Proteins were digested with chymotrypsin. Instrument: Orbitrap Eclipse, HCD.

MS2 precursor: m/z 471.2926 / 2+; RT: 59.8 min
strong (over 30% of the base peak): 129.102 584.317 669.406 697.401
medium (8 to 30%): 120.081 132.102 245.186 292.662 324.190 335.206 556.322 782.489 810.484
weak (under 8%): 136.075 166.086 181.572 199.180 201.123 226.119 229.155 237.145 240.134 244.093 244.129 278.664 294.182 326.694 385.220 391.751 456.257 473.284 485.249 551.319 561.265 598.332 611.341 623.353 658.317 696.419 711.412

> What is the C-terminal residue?
L/I, that is, leucine or isoleucine.

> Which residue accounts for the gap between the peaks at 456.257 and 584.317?
Spacing 128.060 -> glutamine (Q), residue mass 128.059.

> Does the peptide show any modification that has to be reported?
No modification to report.

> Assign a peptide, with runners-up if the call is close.
VERAQILL [very likely]

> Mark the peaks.
- 132.102: y1 +L
- 245.186: y2 +L
- 385.220: b3 +VER
- 456.257: b4 +A
- 584.317: b5 +Q
- 292.662: b5++
- 697.401: b6 +I
- 810.484: b7 +L
- 201.123: a2
- 556.322: a5
- 669.406: a6
- 782.489: a7
- 485.249: int. ERAQ